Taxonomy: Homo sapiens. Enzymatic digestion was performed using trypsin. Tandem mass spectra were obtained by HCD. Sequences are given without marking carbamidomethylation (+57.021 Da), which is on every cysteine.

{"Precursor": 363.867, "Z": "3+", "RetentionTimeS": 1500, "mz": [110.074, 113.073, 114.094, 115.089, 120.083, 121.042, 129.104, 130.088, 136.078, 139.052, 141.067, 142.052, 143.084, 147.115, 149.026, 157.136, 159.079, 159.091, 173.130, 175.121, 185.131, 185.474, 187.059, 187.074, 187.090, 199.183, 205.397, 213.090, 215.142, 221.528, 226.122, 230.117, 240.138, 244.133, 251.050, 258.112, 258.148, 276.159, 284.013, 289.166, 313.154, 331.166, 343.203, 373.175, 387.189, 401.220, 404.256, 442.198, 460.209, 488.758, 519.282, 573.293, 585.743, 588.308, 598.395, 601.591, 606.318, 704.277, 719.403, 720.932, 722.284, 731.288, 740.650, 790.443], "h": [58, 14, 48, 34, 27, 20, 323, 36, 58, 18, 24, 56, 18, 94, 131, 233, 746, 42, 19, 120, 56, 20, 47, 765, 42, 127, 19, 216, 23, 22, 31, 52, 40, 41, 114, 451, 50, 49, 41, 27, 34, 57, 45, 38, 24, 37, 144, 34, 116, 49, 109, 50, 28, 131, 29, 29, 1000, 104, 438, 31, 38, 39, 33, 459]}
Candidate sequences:
#1 IDAAISDKEK [confident]
Molecular formula: C46H80N12O18
Protein: Stromelysin-1 (MMP3, P08254)
Location: 388-397
Species: Homo sapiens
Neutral mass: 1088.579 Da
Fragment annotation: 606.318 y5+, 790.443 y7+, 258.112 DAA internal, 719.403 y6+, 129.104 y1-H2O+, 404.256 y3+, 588.308 y5-H2O+, 460.209 SDKE internal, 519.282 y4+, 147.115 y1+, 331.166 SDK internal, 258.148 y2-H2O+, 276.159 y2+, 488.758 y9++, 343.203 AAIS internal, 373.175 DKE internal, 130.088 y1-NH3+, 313.154 SDK-H2O internal